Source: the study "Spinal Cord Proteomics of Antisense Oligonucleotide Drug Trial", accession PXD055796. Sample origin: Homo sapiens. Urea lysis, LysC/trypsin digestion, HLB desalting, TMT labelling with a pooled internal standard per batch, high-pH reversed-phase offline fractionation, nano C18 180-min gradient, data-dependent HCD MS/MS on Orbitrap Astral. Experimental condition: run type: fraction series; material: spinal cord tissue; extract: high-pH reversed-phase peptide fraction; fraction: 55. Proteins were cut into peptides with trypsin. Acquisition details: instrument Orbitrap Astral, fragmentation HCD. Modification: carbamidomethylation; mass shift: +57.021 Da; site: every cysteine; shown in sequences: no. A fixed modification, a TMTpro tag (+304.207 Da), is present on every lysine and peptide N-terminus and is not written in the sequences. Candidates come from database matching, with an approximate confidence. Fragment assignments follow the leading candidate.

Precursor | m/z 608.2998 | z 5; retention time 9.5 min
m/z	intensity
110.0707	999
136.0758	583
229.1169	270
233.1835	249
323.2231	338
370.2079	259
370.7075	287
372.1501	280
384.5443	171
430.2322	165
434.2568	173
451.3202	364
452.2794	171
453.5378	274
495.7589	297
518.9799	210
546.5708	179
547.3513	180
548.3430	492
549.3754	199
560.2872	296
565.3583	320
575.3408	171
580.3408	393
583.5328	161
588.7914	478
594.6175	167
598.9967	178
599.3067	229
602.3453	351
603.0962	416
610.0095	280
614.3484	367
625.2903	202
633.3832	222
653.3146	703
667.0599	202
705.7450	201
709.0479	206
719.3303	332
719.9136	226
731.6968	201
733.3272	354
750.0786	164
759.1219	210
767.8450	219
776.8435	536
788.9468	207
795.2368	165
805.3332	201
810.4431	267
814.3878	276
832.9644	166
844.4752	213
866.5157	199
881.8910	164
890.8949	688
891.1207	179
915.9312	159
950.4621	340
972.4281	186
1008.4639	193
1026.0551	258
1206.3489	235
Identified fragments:
y1 +K: 451.3202
y2 +N: 565.3583
y5 +MAV: 866.5157
b6^2: 495.7589
b7^2 +E: 560.2872
b8^2 +G: 588.7914
b9^2 +E: 653.3146
b10^2 +C: 733.3272
b11^2 +S: 776.8435
b13^2 +ID: 890.8949
b14^2 +Y: 972.4281
y2-H2O: 547.3513
y2-NH3: 548.3430
b11-H2O^2: 767.8450
b13-H2O^2: 881.8910
Imm-Y: 136.0758
First choice: LRGDDEEGECSIDYVEMAVNK
Probability correct: 0.99
Modified residues: only the fixed ones
Precursor mass error: -1.3 ppm
Intensity explained: 34%
Cleavages seen: 11 of 20
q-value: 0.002
Protein match: Cytosolic 10-formyltetrahydrofolate dehydrogenase (ALDH1L1, O75891)
Residues: 395-415
Measured neutral mass: 3036.463 Da
Residues whose order the peaks leave open: L1-E6, I12-D13, V15-E16, M17-V19